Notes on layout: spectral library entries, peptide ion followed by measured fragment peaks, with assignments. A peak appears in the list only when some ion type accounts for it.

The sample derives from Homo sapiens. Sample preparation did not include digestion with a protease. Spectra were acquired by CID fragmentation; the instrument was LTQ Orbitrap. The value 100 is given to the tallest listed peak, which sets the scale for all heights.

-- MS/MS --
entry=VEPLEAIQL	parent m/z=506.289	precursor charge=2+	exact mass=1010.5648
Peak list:
639.335,100% "b6+"
373.244,74% "y3+"
880.478,72% "b8+"
568.296,55% "b5+"
752.420,53% "b7+"
497.285,46% "parent-H2O++"
444.281,40% "y4+"
242.150,16% "y2-H2O+"
260.160,15% "y2+"
Confidence: 95%

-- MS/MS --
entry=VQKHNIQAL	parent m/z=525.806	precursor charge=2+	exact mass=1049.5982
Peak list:
460.259,100% "b8++"
823.479,84% "y7+"
517.297,55% "parent-NH3++"
720.416,54% "b6+"
416.227,52% "b7-NH3++"
451.747,46% "b8-NH3++"
695.384,42% "y6+"
424.741,33% "b7++"
516.805,32% "parent-H2O++"
228.134,31% "b2+"
451.254,28% "b8-H2O++"
848.474,27% "b7+"
313.187,27% "y3-H2O+"
475.277,24% "b4-H2O+"
476.272,19% "y8++"
467.761,19% "y8-NH3++"
493.283,17% "b4+"
607.333,15% "b5+"
211.108,14% "b2-NH3+"
415.735,11% "b7-H2O++"
331.197,10% "y3+"
Confidence: 99%